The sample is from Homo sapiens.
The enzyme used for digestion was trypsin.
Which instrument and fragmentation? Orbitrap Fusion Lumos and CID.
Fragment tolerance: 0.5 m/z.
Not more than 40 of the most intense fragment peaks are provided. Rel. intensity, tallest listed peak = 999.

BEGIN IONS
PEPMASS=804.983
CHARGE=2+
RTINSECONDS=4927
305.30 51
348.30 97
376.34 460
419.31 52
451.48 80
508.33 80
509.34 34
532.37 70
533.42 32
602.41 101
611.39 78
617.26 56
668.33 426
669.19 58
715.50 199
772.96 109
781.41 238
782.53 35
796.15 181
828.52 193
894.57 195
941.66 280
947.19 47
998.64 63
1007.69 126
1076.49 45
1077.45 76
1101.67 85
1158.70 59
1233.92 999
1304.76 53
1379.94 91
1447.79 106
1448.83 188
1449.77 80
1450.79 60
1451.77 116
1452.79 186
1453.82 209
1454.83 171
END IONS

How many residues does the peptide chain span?
Residues: 9.

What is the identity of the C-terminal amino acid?
Lysine, K.

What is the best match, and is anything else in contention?
#1 (tmtpro)-APEILLGC(cam)K(tmtpro): 99%

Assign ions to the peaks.
y1 451.48, y2 611.39, y3 668.33, y4 781.41, y5 894.57, y6 1007.69, y8 1233.92, b1 376.34, b3 602.41, b4 715.50, b5 828.52, b6 941.66, b7 998.64, b8 1158.70, a1 348.30, p-H2O++ 796.15, y3 13C 669.19, y4 13C 782.53

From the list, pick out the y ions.
y1, y2, y3, y4, y5, y6 and y8.

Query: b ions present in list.
b1, b3, b4, b5, b6, b7 and b8.

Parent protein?
Cyclin-dependent kinase 2 (CDK2, P24941), residues 170 to 178.

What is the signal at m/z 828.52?
Assignment for m/z 828.52: b5, i.e. the first 5 residues (APEIL), charge 1+.